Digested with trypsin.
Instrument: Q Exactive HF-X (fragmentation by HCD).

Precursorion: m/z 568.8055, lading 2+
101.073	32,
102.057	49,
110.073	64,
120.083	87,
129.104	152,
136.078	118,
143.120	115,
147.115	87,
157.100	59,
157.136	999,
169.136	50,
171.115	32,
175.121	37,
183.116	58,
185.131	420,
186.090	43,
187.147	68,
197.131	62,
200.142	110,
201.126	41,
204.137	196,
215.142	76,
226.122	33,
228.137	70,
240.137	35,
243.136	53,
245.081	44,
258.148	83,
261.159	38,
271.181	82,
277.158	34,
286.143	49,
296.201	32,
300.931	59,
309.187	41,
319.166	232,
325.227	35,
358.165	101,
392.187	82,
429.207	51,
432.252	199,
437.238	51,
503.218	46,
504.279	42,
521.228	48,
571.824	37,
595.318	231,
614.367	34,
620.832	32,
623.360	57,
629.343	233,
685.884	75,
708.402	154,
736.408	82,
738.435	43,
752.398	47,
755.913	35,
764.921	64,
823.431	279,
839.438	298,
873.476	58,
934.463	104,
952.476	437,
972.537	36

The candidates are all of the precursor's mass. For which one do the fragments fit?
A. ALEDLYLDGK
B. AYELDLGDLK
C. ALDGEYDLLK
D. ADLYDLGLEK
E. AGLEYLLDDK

Best fit: A
Compare the matched b and y ions: 9 for A, 2 for B, 3 for C, 1 for D and 1 for E.

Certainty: firm
Interpreted peaks:
102.057: immonium E
129.104: y1-H2O
136.078: immonium Y
147.115: y1
157.136: a2
185.131: b2
204.137: y2
215.142: internal LE-CO
243.136: internal LE
245.081: internal ED
277.158: internal LY
286.143: internal LDG
319.166: y3
358.165: internal LED
392.187: internal DLY
429.207: b4
432.252: y4
521.228: internal EDLY
595.318: y5
708.402: y6
823.431: y7
934.463: y8-H2O
952.476: y8